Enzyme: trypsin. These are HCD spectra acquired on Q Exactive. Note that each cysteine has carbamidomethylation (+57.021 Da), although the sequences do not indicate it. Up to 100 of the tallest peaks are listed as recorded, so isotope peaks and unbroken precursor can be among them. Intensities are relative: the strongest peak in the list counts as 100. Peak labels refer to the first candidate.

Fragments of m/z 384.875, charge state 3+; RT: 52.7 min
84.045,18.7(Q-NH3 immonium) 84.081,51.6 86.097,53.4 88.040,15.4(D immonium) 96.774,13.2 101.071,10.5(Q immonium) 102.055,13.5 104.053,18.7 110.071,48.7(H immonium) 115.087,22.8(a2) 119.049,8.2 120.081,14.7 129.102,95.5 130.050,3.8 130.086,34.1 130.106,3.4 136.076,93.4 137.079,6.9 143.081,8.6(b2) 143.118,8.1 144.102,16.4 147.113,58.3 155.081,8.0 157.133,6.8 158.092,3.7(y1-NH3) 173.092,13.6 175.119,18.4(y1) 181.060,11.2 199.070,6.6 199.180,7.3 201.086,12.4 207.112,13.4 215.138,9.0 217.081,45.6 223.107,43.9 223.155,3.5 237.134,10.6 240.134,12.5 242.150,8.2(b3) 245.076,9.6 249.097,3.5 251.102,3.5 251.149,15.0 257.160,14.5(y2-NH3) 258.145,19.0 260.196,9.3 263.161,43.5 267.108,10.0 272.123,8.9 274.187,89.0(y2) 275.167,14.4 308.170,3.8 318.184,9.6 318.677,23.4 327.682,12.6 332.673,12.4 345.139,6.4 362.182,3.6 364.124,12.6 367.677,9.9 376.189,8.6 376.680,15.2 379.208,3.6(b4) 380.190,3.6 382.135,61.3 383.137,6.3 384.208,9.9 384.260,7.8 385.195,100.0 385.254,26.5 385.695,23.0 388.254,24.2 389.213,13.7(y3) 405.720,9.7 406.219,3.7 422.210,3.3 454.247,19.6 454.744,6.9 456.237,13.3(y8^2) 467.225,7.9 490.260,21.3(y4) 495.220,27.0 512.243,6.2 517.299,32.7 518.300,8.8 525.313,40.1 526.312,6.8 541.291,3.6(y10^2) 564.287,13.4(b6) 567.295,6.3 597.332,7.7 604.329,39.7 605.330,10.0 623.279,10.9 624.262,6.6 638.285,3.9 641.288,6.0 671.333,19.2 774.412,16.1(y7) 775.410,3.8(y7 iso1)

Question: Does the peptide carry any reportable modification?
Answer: Negative.

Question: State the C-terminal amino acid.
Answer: Arginine (R)

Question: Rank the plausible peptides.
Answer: AAVHGQVTDVR
Assignment confidence: 99%
Other candidates: none

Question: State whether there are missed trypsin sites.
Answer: Zero.

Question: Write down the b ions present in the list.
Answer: b2, b3, b4 and b6.

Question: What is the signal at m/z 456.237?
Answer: Ion: y8^2. m/z: 456.237. Corresponds to the last 8 residues (HGQVTDVR), charge 2+.